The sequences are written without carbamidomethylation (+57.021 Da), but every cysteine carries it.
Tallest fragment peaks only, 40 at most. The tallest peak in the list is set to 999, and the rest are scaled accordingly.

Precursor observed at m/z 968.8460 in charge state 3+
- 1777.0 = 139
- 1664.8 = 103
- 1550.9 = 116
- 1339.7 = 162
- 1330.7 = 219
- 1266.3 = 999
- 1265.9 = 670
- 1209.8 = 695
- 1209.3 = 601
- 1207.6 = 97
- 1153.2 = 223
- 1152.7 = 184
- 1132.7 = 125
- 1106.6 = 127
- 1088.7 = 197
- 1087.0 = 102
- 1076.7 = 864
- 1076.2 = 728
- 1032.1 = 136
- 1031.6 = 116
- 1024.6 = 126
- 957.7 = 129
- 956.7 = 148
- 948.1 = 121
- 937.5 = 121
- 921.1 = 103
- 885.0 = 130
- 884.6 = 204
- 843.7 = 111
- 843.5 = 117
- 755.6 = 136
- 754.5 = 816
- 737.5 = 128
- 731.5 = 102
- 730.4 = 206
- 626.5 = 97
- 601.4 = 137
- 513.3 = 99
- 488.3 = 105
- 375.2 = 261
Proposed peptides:
1) AALQGEALPPLGDEEAVDTALLELLEAR | fairly high, 90%
Calculated mass: 2903.5128 Da; Mass error: +1.2 ppm; Share of listed intensity explained: 48%; Bond coverage: 9 of 27; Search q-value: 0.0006; Residues whose order the peaks leave open: A1-A7, P9-D18, T19-A20, E26-R28
Peak identities:
375.2	y3
488.3	y4
601.4	y5
730.4	y6
731.5	y6+i
737.5	b8-17 or b15-18(2+)
754.5	b8
755.6	b8+i
843.5	y7
885.0	y16-18(2+)
956.7	y8
1031.6	b21(2+)
1076.2	y20(2+)
1132.7	y21(2+)
1152.7	b23(2+)
1209.3	b24(2+)
1265.9	b25(2+)
1777.0	b18

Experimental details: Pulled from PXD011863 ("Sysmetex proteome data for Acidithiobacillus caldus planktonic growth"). The sample derives from Acidithiobacillus caldus. Conditions of this sample: material: planktonic cells. The digestion used trypsin. Which instrument? LTQ Orbitrap Elite. Expect fragment mass errors of up to 0.5 m/z.